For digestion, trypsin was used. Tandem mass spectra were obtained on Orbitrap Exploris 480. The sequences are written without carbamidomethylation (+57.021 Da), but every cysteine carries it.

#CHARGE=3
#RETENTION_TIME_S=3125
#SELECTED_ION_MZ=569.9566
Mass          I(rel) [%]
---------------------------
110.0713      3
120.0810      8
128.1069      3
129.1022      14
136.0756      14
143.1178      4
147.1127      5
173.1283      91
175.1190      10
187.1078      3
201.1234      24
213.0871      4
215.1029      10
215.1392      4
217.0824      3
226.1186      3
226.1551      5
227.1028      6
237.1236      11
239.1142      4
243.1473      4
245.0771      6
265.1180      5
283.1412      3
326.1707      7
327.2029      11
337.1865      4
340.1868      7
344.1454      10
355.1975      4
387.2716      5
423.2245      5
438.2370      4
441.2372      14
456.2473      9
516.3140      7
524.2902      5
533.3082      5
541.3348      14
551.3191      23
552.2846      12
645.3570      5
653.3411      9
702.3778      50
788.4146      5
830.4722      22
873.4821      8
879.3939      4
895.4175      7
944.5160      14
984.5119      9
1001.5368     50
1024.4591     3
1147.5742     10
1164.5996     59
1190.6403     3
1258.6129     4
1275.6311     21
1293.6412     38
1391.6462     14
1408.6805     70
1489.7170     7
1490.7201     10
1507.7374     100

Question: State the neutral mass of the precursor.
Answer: Using (m/z − 1.00728) × 3, the mass is 1706.848 Da.

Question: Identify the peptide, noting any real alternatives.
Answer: SIVDEYGNKGEEIVR
Estimated confidence: 99%

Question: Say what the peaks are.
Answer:
y(13): 1507.74
a(2): 173.13
y(12): 1408.68
y(10): 1164.60
y(9): 1001.54
y(6): 702.38
y(11): 1293.64
b(2): 201.12
y(7): 830.47
y(11)-H2O: 1275.63
imm(Y): 136.08
y(8): 944.52
y(12)-NH3: 1391.65
y(1): 175.12
y(13)-NH3: 1490.72
y(10)-NH3: 1147.57
int. VD: 215.10
int. VDE: 344.15
y(9)-NH3: 984.51
y(13)-H2O: 1489.72
y(4): 516.31
int. DE: 245.08
y(3): 387.27
y(5): 645.36
int. NK: 243.15
int. VD-CO: 187.11
int. DE-CO: 217.08

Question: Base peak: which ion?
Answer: Peak m/z 1507.7374 -> y(13): the last 13 residues (VDEYGNKGEEIVR), charge 1+.

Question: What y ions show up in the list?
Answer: y1, y3, y4, y5, y6, y7, y8, y9, y10, y11, y12 and y13.

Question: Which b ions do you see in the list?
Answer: b2.

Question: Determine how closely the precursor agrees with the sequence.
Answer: By calculation the m/z is 569.9565, which means an error of +0.3 ppm.